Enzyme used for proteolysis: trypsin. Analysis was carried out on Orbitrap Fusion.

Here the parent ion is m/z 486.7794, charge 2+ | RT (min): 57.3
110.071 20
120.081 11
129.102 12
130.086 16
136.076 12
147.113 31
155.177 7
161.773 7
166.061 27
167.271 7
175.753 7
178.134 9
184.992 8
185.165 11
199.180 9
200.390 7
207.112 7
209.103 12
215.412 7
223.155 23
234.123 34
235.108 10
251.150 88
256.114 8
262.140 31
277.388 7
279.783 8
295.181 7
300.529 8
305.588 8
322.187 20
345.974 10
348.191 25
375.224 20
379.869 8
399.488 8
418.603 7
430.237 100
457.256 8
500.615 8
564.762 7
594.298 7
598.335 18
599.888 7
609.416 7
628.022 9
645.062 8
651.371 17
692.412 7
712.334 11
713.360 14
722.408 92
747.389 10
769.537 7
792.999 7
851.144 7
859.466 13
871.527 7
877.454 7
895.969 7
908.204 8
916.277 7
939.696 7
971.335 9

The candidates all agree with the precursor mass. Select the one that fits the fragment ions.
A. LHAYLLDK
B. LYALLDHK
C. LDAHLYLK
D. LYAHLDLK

Which one? A, LHAYLLDK. A count of matched b and y ions gives 10 for A, 4 for B, 4 for C and 7 for D.

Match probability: 0.99
Assigned peaks:
m/z 147.113: y1+
m/z 262.140: y2+
m/z 375.224: y3+
m/z 651.371: y5+
m/z 722.408: y6+
m/z 859.466: y7+
m/z 430.237: y7++
m/z 251.150: b2+
m/z 322.187: b3+
m/z 598.335: b5+
m/z 129.102: y1-H2O+
m/z 130.086: y1-NH3+
m/z 234.123: b4-H2O++
m/z 223.155: a2+
m/z 207.112: internal AY-CO
m/z 209.103: internal HA
m/z 235.108: internal AY
m/z 348.191: internal AYL
m/z 110.071: immonium H
m/z 136.076: immonium Y